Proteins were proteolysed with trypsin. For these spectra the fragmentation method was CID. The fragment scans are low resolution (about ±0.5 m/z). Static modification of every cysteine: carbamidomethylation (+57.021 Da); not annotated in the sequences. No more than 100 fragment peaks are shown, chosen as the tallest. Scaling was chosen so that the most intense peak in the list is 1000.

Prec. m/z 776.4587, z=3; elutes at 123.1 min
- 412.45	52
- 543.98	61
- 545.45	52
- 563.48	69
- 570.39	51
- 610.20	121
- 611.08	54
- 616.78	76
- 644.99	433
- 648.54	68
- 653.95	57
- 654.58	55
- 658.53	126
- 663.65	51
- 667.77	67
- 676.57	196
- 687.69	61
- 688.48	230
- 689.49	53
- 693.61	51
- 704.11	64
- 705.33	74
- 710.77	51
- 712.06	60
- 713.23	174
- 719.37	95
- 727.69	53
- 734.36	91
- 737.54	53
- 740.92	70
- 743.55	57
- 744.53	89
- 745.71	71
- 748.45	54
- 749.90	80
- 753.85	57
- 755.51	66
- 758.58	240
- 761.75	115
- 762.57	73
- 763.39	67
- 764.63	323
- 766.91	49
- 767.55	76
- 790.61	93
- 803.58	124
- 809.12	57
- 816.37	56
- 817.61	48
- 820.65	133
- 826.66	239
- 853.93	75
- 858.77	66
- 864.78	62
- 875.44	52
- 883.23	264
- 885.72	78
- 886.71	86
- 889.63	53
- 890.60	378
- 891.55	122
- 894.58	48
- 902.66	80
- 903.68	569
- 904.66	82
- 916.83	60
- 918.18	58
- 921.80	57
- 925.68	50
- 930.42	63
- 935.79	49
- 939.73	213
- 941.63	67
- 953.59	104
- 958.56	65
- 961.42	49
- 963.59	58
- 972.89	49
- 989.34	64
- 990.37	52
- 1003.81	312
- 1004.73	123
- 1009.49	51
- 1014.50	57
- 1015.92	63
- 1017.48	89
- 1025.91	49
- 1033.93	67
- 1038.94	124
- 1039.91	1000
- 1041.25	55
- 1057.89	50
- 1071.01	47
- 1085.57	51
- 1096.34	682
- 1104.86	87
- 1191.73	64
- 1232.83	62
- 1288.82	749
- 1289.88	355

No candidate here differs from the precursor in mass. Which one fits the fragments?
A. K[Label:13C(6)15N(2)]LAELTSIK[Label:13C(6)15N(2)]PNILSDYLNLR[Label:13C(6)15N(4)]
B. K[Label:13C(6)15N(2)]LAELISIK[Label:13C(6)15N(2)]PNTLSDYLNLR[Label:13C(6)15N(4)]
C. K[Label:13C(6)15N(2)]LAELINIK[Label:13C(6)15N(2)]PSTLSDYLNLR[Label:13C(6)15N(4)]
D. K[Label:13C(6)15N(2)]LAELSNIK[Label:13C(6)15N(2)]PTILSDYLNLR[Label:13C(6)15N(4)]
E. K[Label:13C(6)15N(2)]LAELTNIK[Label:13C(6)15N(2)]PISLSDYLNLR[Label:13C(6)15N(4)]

Option C: K[Label:13C(6)15N(2)]LAELINIK[Label:13C(6)15N(2)]PSTLSDYLNLR[Label:13C(6)15N(4)].

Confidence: 99%
Peak labels:
1039.91 → y18(2+) or b9
1288.82 → y11
1096.34 → y19(2+)
903.68 → b8
644.99 → y11(2+)
890.60 → y7
1289.88 → y11 13C
1003.81 → y8
883.23 → y15(2+)
826.66 → y14(2+)
688.48 → y5
939.73 → y16(2+)
676.57 → b6
713.23 → y12(2+)
820.65 → b15(2+)
658.53 → b6-18
803.58 → y6
1004.73 → y8 13C
891.55 → y7 13C
790.61 → b7
1104.86 → y9
886.71 → b8-17
904.66 → b8 13C
885.72 → b8-18
563.48 → b5
1191.73 → y10
689.49 → y5 13C
412.45 → y3